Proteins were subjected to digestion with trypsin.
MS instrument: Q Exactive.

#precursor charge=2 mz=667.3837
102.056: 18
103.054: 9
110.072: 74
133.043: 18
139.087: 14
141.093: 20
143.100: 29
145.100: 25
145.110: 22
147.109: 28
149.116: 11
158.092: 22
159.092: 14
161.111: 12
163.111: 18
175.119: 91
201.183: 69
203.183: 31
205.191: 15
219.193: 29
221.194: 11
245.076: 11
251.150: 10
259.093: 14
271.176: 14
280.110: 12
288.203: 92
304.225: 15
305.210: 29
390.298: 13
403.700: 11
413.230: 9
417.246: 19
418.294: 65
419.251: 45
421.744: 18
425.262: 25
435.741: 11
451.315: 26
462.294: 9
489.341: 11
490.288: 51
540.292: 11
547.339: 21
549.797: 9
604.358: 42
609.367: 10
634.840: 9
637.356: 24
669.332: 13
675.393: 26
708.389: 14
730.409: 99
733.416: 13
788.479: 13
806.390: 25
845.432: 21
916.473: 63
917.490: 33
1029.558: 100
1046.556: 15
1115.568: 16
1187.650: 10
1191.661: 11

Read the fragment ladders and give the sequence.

In neutral form, the 2+ precursor at m/z 667.3837 has a mass of 1332.753 Da.

Series: y; read from: C-terminus; start: water plus a proton (19.018):
y1 175.119: +156.101 = R
y2 288.203: +113.084 = L/I
y3 417.246: +129.043 = E
y ion 730.409: +313.163 = an unassigned stretch
y ion 845.432: +115.023 = D
y ion 916.473: +71.041 = A
Interval from the last y ion to the full peptide (MH+): 417.29 = L/I with the terminal +304.21

With a proton (1.007) as the starting point, the b ladder from the N-terminus reads:
b1 418.294: +417.287 = L/I with the terminal +304.21
b2 489.341: +71.047 = A
b3 604.358: +115.017 = D
b4 675.393: +71.035 = A
b5 788.479: +113.086 = L/I
b7 1046.556: +258.077 = maybe E + E
Remainder from the last b ion to MH+ minus water: 269.19 = possibly L/I + R (order not shown)

Given the precursor mass, the b ion at 788.479 and the y ion at 417.246 break bonds that are 129.04 apart: maybe E

Partial sequence: [+304.2054]-LADAL(129.04 Da)ELR. L is written for L/I.

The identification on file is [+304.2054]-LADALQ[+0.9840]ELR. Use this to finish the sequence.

Q[+0.9840] accounts for the 129.04 gap (calc. 129.043).
The whole peptide comes to 1332.756 Da, against 1332.753 measured.

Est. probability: 99%
What each peak is:
m/z 102.056: E immonium
m/z 158.092: y1-NH3
m/z 175.119: y1
m/z 259.093: int. Q[+0.9840]E
m/z 271.176: y2-NH3
m/z 288.203: y2
m/z 305.210: whole tag
m/z 390.298: a1
m/z 417.246: y3
m/z 418.294: b1
m/z 489.341: b2
m/z 604.358: b3
m/z 675.393: b4
m/z 730.409: y6
m/z 788.479: b5
m/z 845.432: y7
m/z 916.473: y8
m/z 1046.556: b7